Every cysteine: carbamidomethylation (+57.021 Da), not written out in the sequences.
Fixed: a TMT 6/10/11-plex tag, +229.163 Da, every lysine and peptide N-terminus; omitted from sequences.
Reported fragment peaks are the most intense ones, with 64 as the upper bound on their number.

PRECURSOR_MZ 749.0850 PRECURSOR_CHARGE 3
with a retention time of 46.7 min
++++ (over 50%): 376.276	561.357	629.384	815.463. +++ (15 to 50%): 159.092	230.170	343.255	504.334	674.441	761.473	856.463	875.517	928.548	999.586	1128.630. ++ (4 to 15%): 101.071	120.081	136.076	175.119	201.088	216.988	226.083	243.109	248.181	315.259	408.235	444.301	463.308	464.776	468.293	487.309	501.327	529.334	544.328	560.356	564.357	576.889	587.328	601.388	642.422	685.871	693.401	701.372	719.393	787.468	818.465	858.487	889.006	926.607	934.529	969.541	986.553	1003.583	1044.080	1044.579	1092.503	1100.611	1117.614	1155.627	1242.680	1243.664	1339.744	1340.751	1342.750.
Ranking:
1. TLGQWIAENQNSLGQK (0.98)
Modifications: only the fixed ones
Precursor error: +2.8 ppm
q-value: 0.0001
Protein: Mannose-6-phosphate isomerase (Mpi, Q68FX1)
Location: 70-85
Order taken from the database: T1-L2
Ion assignments:
101.071: imm(Q)
159.092: imm(W)
201.088: internal AE
230.170: intact tag
243.109: internal NQ
376.276: y1
444.301: b2
487.309: y2-NH3
501.327: b3
504.334: y2
544.328: y3-NH3
561.357: y3
601.388: a4
629.384: b4
674.441: y4
761.473: y5
787.468: a5
815.463: b5
858.487: y6-NH3
875.517: y6
928.548: b6
986.553: y7-NH3
999.586: b7
1003.583: y7
1117.614: y8
1128.630: b8
1242.680: b9
Probable second peptide in the scan: LWIYETSK, charge 2, m/z 749.44; its peaks: y2 463.308, b2 529.334, y3 564.357, b3 642.422, y4 693.401, y5 856.463, b5 934.529, y7 1155.627

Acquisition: Derived from Rattus norvegicus. Sample details: material: adenohypophysis; multiplexed conditions: negative control and GnRH (gonadorelin) treated. Protease for the digest: trypsin. Acquisition details: instrument Q Exactive HF, fragmentation HCD.